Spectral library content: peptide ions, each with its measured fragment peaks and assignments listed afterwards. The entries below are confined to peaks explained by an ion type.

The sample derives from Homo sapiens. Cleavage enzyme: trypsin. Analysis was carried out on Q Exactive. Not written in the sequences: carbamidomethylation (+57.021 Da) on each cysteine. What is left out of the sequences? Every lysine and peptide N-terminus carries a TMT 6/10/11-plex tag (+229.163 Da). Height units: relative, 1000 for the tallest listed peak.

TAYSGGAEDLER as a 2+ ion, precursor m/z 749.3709
(112.09,48) "immonium R-NH3";(136.08,69) "immonium Y";(158.09,53) "y1-NH3";(175.12,316) "y1";(202.08,16) "internal SGG";(230.17,1000) "intact tag";(287.13,41) "y2-NH3";(303.22,87) "a1"
(304.16,36) "y2";(316.11,15) "internal AED";(331.22,153) "b1";(373.13,14) "internal GAED";(374.26,44) "a2";(384.24,13) "b2-H2O";(400.22,27) "y3-NH3";(402.25,126) "b2"
(417.24,272) "y3";(515.24,26) "y4-NH3";(532.27,63) "y4";(537.32,49) "a3";(565.32,98) "b3";(624.35,19) "a4";(652.35,49) "b4";(709.37,58) "b5"
(766.39,126) "b6";(789.37,15) "y7";(809.44,45) "a7";(837.43,54) "b7";(846.39,29) "y8";(933.42,61) "y9";(938.48,15) "a8";(966.47,33) "b8"
(1063.48,17) "b9-H2O";(1081.50,156) "b9";(1096.49,35) "y10";(1167.53,62) "y11"
Assignment confidence: high, 99%

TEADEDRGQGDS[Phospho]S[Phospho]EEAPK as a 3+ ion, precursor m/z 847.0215
(112.09,53) "immonium R-NH3";(230.17,962) "intact tag";(237.17,39) "y2²⁺";(303.22,90) "a1";(331.22,132) "b1";(376.27,329) "y1";(432.26,53) "a2";(460.26,181) "b2"
(473.33,1000) "y2";(523.75,54) "b7²⁺";(531.30,90) "b3";(544.37,237) "y3";(646.32,542) "b4";(655.40,80) "y4-H2O";(673.41,115) "y4";(693.31,35) "b11-H2O²⁺"
(702.31,226) "b11²⁺";(736.82,31) "b12-H3PO4²⁺";(775.37,121) "b5";(784.44,42) "y5-H2O";(802.45,63) "y5";(890.39,207) "b6";(1029.46,76) "b7-NH3";(1086.48,43) "b8-NH3"
(1403.61,32) "b11"
Assignment confidence: fairly high, 90%